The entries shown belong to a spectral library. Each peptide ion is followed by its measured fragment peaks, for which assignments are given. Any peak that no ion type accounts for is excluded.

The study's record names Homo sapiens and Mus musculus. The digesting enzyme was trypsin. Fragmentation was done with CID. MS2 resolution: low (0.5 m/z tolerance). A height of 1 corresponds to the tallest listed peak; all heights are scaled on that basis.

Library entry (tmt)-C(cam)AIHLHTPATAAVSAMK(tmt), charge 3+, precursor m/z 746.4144
376.27(0.27) (y1)
481.16(0.17) (b6^2)
507.21(0.36) (y2)
509.66(0.35) (y13^3)
531.93(0.64) (b7^2)
578.28(0.36) (y3)
615.59(0.16) (b9^2 or b16-H2O^3)
657.37(0.17) (b10-H2O^2)
665.44(0.97) (y4)
702.05(0.53) (b11^2)
707.48(0.18) (y12^2)
711.33(0.47) (b4)
728.43(0.32) (b12-H2O^2)
737.50(0.34) (b12^2)
740.47(0.30) (parent-H2O^3)
777.94(0.18) (b13-H2O^2)
787.09(1.00) (b13^2)
821.48(0.51) (b14-H2O^2)
824.39(0.33) (b5)
830.51(0.24) (b14^2)
835.50(0.31) (y6)
856.98(0.64) (b15-H2O^2)
961.58(0.13) (b6)
1007.78(0.14) (y8)
1175.68(0.60) (y10)
1176.53(0.17) (y10 M+1)
Estimated probability: 0.99

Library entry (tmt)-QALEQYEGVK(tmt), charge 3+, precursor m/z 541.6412
331.35(0.03) (y4^2)
376.33(0.81) (y1)
377.24(0.06) (y1 M+1)
400.17(0.07) (b5^2)
412.74(0.11) (y5^2)
429.27(0.11) (b2)
472.97(0.04) (b6-H2O^2)
475.32(0.15) (y2)
481.82(0.55) (b6^2)
532.40(0.52) (y3)
533.44(0.04) (y3 M+1)
535.67(0.02) (parent-H2O^3)
546.22(0.04) (b7^2)
574.81(0.53) (b8^2)
624.44(1.00) (b9^2)
661.59(0.17) (y4)
671.35(0.10) (b4)
781.44(0.02) (b5-H2O)
799.46(0.32) (b5)
800.52(0.06) (b5 M+1)
962.39(0.02) (b6)
1148.65(0.06) (b8)
Estimated probability: 0.99